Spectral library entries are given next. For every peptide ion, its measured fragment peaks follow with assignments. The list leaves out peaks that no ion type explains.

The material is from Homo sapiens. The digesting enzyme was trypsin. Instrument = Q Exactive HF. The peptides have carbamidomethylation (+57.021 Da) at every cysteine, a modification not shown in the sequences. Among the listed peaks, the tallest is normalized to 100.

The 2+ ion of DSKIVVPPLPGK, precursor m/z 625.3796
Masse 129.102 Int. 84.08 "y1-H2O"
Masse 130.086 Int. 3.75 "y1-NH3"
Masse 147.113 Int. 12.85 "y1"
Masse 155.083 Int. 2.02 "int. PG"
Masse 195.112 Int. 2.19 "int. PP"
Masse 204.134 Int. 9.89 "y2"
Masse 216.134 Int. 4.17 "int. SK"
Masse 283.177 Int. 3.74 "y3-H2O"
Masse 294.180 Int. 2.11 "int. VPP"
Masse 301.187 Int. 65.97 "y3"
Masse 308.197 Int. 16.81 "int. PPL"
Masse 313.151 Int. 10.93 "b3-H2O"
Masse 331.160 Int. 12.35 "b3"
Masse 370.222 Int. 2.39 "b7^2+"
Masse 407.263 Int. 3.66 "int. VPPL"
Masse 426.233 Int. 13.55 "b4-H2O"
Masse 440.324 Int. 2.25 "int. KIVV"
Masse 444.245 Int. 19.38 "b4"
Masse 511.322 Int. 3.53 "y5"
Masse 525.304 Int. 2.11 "b5-H2O"
Masse 543.311 Int. 9.78 "b5"
Masse 608.376 Int. 100.00 "y6"
Masse 614.383 Int. 3.47 "a6"
Masse 642.382 Int. 12.34 "b6"
Masse 707.446 Int. 12.38 "y7"
Masse 806.515 Int. 17.69 "y8"
Masse 919.594 Int. 11.52 "y9"
Masse 949.568 Int. 9.94 "b9"
Est. probability: 99%

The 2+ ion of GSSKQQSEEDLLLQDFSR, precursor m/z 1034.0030
Masse 198.124 Int. 36.86 "int. SK-H2O"
Masse 216.135 Int. 41.70 "int. SK"
Masse 360.190 Int. 88.84 "b4"
Masse 409.218 Int. 67.01 "y3"
Masse 470.236 Int. 20.12 "b5-H2O"
Masse 488.245 Int. 53.92 "b5"
Masse 524.252 Int. 67.99 "y4"
Masse 652.303 Int. 43.74 "y5"
Masse 765.386 Int. 64.82 "y6"
Masse 878.472 Int. 23.55 "y7"
Masse 991.552 Int. 61.58 "y8"
Masse 1025.484 Int. 18.69 "precursor-NH3^2+"
Masse 1106.583 Int. 41.78 "y9"
Masse 1235.644 Int. 34.71 "y10"
Masse 1364.670 Int. 24.06 "y11"
Masse 1451.706 Int. 100.00 "y12"
Masse 1562.728 Int. 16.97 "y13-NH3"
Masse 1579.747 Int. 24.59 "y13"
Masse 1707.807 Int. 18.14 "y14"
Est. probability: 99%